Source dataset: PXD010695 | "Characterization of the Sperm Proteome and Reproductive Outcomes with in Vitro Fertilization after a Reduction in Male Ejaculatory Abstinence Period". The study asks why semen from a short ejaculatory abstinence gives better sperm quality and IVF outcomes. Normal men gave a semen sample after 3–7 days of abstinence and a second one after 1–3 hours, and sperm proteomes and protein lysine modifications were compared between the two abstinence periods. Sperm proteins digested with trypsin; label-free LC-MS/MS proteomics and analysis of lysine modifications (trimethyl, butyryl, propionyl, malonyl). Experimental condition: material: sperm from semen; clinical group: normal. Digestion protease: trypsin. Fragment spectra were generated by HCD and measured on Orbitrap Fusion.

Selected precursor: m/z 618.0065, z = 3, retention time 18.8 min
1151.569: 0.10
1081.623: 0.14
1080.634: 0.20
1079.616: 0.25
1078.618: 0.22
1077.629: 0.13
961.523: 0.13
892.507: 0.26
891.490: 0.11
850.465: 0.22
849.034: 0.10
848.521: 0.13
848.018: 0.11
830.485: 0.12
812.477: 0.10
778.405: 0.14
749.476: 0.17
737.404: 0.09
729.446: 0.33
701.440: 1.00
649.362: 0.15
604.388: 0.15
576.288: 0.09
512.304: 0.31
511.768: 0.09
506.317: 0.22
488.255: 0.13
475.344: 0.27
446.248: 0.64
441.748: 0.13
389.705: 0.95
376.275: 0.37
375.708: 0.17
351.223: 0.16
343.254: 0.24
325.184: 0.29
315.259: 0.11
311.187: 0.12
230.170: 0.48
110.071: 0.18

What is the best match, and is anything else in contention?
[TMT6plex]-PGQHELMEPEVK[TMT6plex]
Conf.: confident
Runners-up: none found

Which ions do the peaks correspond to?
y1 (376.275) | y2 (475.344) | y3 (604.388) | y4 (701.440) | y4^2+ (351.223) | y5 (830.485) | y6 (961.523) | b3 (512.304) | b4 (649.362) | b4^2+ (325.184) | b5 (778.405) | b5^2+ (389.705) | b6 (891.490) | b6^2+ (446.248) | b7^2+ (511.768) | b8 (1151.569) | b8^2+ (576.288) | y5-H2O (812.477) | immonium H (110.071) | intact tag (230.170)

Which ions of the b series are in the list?
b3, b4, b5, b6, b7 and b8.

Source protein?
Carboxypeptidase Z (CPZ, Q66K79), residues 231 to 242.

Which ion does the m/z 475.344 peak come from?
Peak m/z 475.344 -> y2: the last 2 residues (VK), charge 1+.

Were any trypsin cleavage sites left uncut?
No missed cleavages.